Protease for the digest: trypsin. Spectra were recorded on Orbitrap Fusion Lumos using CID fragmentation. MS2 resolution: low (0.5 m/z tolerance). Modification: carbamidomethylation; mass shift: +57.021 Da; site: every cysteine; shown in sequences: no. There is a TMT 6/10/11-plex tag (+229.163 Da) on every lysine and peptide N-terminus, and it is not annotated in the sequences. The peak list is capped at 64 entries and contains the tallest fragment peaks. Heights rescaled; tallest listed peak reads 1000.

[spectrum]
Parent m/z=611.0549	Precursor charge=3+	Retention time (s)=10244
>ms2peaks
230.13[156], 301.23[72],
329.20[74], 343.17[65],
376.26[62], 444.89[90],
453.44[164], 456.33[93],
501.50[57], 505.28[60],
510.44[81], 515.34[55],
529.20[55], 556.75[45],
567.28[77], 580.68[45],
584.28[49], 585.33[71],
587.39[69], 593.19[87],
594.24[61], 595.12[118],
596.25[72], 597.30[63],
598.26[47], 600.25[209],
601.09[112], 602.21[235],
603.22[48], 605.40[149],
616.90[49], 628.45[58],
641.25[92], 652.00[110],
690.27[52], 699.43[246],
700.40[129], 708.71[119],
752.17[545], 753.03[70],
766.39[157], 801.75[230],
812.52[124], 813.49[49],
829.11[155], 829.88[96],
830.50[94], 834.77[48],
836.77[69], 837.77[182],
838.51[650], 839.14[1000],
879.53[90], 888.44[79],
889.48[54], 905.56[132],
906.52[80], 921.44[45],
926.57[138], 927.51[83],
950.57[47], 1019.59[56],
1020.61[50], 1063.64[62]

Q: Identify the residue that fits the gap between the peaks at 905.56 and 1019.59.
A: A residue mass of 114.04, that of asparagine (N), matches the observed gap of 114.03.

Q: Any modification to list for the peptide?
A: No, nothing to report.

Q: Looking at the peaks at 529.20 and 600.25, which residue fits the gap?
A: The spacing comes out at 71.05. That corresponds to alanine (A), residue mass 71.04.

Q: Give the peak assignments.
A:
905.56  y5
453.44  y5++
1019.59  y6 +N
510.44  y6++
652.00  y9++ +AVL
708.71  y10++ +L
752.17  y11++ +S
329.20  b1 +V
529.20  b3 +SL
600.25  b4 +A
699.43  b5 +V
812.52  b6 +L
926.57  b7 +N
829.11  b11++
515.34  y2-NH3
628.45  y3-NH3
301.23  a1
605.40  p-H2O+++
700.40  b5 isotope
813.49  b6 isotope
906.52  y5 isotope
927.51  b7 isotope

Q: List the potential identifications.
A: VSLAVLNPYIKR
Assignment confidence: 99%
Other possibilities: none found

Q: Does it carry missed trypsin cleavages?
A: The enzyme failed to cut after K11, giving a count of 1.

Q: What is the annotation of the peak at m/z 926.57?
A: At m/z 926.57 the ion is b7, which denotes the first 7 residues (VSLAVLN), charge 1+.